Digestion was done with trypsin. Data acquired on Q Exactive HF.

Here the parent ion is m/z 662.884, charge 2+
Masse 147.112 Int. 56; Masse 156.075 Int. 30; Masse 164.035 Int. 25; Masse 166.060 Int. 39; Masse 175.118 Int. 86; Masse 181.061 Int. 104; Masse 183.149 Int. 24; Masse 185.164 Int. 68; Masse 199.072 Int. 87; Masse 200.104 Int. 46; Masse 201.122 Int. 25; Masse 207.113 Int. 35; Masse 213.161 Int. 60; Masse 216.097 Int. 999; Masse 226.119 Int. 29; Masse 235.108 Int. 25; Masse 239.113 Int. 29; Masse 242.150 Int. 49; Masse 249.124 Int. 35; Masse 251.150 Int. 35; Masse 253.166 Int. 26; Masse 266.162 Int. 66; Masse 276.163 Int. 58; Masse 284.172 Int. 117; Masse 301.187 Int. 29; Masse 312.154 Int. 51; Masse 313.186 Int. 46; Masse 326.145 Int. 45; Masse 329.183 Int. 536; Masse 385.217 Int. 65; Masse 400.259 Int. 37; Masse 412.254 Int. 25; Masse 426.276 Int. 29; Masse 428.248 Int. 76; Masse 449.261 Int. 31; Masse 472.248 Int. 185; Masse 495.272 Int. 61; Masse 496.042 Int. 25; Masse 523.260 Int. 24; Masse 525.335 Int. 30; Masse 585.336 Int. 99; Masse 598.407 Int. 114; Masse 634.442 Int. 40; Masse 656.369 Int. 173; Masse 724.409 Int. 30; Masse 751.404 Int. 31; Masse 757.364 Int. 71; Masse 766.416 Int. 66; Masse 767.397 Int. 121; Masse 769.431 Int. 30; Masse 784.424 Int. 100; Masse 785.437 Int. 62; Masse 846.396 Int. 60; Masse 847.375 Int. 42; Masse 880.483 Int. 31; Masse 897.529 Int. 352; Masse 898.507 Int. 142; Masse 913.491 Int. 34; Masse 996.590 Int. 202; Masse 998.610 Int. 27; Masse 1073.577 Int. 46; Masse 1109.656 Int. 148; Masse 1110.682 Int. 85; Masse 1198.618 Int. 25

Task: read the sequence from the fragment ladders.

The precursor sits at m/z 662.884 with charge 2+, so the neutral mass is 1323.753 Da.

y series from the C-terminal end, starting value H2O + H+ (19.018):
y1 147.112: +128.094 = K
y2 284.172: +137.060 = H
y3 385.217: +101.045 = T
y4 472.248: +87.031 = S
y5 585.336: +113.088 = L/I
y6 656.369: +71.033 = A
y7 784.424: +128.055 = Q
y9 996.590: +212.166 = tentatively L/I + V, order unknown
y10 1109.656: +113.066 = L/I
The gap from the last y ion to the whole peptide (MH+) is 215.10, which corresponds to tentatively N + T, or Q + S, order unknown

The b series is read from the N-terminus and starts from a proton (1.007):
b2 216.097: +215.090 = tentatively N + T, or Q + S, order unknown
b3 329.183: +113.086 = L/I
b4 428.248: +99.065 = V

Given the precursor mass, the b ion at 428.248 and the y ion at 784.424 break bonds that are 113.10 apart: L/I

Putting the steps together: {215.090}LVLQALSTHK. This is not a full sequence. Read L as L or I.

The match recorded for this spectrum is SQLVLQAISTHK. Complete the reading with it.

215.090 Da is SQ, whose residues add up to 215.091.
Peptide mass: 1323.751 Da (calculated).

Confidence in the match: very strong
Explained peaks: {"y1": 147.112, "internal LV-CO": 185.164, "b2-NH3": 199.072, "internal QA": 200.104, "internal IS": 201.122, "internal LV": 213.161, "b2": 216.097, "internal TH": 239.113, "internal QL": 242.150, "y2-H2O": 266.162, "y2": 284.172, "a3": 301.187, "b3-NH3": 312.154, "internal LQA": 313.186, "internal STH": 326.145, "b3": 329.183, "y3": 385.217, "internal VLQA": 412.254, "b4": 428.248, "y8++": 449.261, "y4": 472.248, "y5": 585.336, "y6": 656.369, "y7-H2O": 766.416, "y7-NH3": 767.397, "y7": 784.424, "y8-NH3": 880.483, "y8": 897.529, "y9": 996.590, "y10": 1109.656}